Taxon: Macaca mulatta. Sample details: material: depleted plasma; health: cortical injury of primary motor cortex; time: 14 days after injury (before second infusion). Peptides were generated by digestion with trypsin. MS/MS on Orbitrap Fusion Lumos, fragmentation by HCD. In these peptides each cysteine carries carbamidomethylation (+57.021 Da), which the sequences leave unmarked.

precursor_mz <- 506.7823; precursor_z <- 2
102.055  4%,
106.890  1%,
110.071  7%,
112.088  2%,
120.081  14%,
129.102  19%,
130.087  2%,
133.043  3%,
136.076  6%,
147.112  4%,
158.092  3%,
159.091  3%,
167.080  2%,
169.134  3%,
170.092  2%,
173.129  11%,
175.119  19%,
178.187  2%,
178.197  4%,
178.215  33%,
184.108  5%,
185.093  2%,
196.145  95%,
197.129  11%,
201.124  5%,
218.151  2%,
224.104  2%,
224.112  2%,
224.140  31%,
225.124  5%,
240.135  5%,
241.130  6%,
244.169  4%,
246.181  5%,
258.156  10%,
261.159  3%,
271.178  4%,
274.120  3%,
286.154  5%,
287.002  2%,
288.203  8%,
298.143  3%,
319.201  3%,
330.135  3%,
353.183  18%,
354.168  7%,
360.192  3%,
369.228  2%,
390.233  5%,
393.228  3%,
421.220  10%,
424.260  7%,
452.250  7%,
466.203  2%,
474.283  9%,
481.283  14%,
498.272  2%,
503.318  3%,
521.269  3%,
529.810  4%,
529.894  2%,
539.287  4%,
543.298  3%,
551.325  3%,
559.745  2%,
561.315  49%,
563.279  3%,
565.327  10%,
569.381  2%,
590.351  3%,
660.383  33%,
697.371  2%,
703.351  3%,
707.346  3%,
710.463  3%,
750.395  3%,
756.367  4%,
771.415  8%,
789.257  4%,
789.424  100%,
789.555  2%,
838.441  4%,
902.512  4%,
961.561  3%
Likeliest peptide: no confident match